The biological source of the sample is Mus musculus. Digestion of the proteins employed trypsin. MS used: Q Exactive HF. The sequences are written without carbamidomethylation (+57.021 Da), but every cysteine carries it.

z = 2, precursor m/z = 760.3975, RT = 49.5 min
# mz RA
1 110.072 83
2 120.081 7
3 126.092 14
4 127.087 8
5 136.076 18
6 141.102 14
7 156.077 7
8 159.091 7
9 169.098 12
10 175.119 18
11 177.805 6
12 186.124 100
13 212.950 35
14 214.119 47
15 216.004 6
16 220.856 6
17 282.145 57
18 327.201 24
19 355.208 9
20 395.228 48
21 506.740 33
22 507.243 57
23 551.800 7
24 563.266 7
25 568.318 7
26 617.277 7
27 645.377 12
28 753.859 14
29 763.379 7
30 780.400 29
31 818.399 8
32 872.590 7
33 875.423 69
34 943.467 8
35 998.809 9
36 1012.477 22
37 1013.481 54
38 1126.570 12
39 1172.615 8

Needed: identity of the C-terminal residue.
That is arginine (R).

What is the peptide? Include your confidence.
* (-17.03)-QK(+42.01)LIHGGNEETLR, near certain, 99%

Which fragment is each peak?
  175.12 y1
  818.40 y7
  875.42 y8
  1012.48 y9
  506.74 y9^2+
  282.15 b2
  395.23 b3
  645.38 b5
  110.07 imm(H)
  126.09 imm(K(ac)-17)
Another precursor seems to contribute: NVIIWGNHSSTQYPDVNHAK/3 at m/z 760.71, with b2 214.12, b3 327.20, y3 355.21, y5 568.32, y7 780.40, y8 943.47